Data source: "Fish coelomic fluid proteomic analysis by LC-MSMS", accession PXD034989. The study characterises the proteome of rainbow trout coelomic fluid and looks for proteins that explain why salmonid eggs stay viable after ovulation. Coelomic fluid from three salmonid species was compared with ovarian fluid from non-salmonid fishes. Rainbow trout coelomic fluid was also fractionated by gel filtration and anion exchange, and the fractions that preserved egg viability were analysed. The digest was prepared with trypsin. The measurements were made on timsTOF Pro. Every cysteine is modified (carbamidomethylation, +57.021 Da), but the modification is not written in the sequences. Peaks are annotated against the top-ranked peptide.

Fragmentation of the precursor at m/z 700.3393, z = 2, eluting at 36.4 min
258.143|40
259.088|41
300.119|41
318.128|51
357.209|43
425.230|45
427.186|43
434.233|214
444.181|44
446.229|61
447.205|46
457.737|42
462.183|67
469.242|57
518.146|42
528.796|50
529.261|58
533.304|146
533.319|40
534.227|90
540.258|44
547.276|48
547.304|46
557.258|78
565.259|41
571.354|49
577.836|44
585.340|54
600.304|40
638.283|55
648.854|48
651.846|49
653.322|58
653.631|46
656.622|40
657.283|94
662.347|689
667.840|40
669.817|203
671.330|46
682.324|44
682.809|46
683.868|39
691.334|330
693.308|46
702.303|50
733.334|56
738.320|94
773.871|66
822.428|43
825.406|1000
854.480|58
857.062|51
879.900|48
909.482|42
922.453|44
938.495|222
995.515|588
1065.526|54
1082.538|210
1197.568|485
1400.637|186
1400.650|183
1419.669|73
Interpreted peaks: y4 = 434.233 | y5 +V = 533.304 | y6 +E = 662.347 | y7 +Y = 825.406 | y8 +L = 938.495 | y9 +G = 995.515 | y10 +S = 1082.538 | y11 +D = 1197.568 | b3 +TTD = 318.128 | b5 +SG = 462.183 | b7 +LY = 738.320 | y10-17 = 1065.526 | b3-18 = 300.119 | b5-18 = 444.181 | b6-18 = 557.258 | prec-18^2+ = 691.334 | int SGL = 258.143
Proposed peptide: TTDSGLYEVTTGR, 99%
Molecular formula: C58H94N16O24; Calculated monoisotopic mass: 1398.6627 Da; Intensity explained: 61%; Cleavages seen: 8 of 12; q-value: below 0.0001; Neutral mass: 1398.664 Da